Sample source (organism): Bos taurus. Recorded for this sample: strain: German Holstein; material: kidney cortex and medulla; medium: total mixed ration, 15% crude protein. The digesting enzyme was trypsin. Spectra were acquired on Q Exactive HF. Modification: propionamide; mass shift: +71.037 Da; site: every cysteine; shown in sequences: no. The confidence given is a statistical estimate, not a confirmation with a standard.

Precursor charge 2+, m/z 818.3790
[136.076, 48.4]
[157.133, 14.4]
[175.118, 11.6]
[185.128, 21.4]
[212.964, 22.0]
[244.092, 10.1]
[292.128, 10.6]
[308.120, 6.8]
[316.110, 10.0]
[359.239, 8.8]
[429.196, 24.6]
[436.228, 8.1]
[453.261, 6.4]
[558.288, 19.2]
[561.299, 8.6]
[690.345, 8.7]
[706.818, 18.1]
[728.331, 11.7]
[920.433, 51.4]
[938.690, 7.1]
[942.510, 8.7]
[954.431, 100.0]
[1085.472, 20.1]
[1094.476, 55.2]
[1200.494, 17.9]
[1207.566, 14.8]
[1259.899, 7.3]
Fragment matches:
y1: 175.12
y3: 359.24
y5: 561.30
y6: 690.35
y8: 920.43
y9: 1094.48
y10: 1207.57
b2: 185.13
b4: 429.20
a2: 157.13
Top hit: LAEDLCTEESDLAR, confident, 99%
PTMs: only the fixed ones; Formula: C66H110N18O28S; Calculated monoisotopic mass: 1634.7458 Da; Mass error: -1.4 ppm; Intensity explained: 40%; Backbone bonds with an ion: 8 of 13; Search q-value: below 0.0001; Source protein: MMS19 nucleotide excision repair protein homolog (MMS19, E1BP36); Taxon: Bos taurus; Observed mass: 1634.743 Da
Further peaks fit a co-eluting peptide: SGYQDMPEYENFR (2+, m/z 818.34): y3 436.23, y5 728.33, y7 954.43, y8 1085.47, y9 1200.49